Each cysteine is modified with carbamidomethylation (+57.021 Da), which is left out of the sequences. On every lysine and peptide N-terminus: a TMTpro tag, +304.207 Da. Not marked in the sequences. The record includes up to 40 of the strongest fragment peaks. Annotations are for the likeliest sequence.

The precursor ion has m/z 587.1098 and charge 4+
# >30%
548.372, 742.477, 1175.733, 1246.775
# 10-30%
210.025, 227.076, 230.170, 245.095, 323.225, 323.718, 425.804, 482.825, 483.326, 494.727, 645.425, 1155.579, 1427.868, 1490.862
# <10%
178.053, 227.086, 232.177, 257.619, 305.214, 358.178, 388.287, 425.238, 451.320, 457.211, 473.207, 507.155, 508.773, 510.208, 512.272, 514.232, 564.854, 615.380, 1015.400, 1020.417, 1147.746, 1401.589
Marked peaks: 451.32 y1+ +K, 548.37 y2+ +P, 645.43 y3+ +P, 742.48 y4+ +P, 425.80 b2++ +LK, 482.83 b3++ +N, 1175.73 b5+ +PN, 1246.78 b6+ +A, 1490.86 b8+ +PM(+15.99), 615.38 b6-NH3++, 1147.75 a5+, 245.10 int PM(+15.99), 358.18 int PM(+15.99)L, 305.21 whole tag, 483.33 b3++ M+1
Suggested sequence: LKNPNAPM(+15.99)LPPPK (confident, 99%)
Mods: oxidation on M8
Molecular formula: C89[13C]21H184N20[15N]6O26S
Precursor error: -0.9 ppm
Cleavages seen: 9 of 12
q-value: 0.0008

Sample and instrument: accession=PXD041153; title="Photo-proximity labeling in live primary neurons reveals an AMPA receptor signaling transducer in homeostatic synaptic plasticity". This sample is of Rattus norvegicus origin. The sample: material: primary neurons. For digestion, trypsin was used. Spectrometer: Orbitrap Exploris 480. Processing: isotope clusters collapsed and converted to charge 1; other peaks left as measured.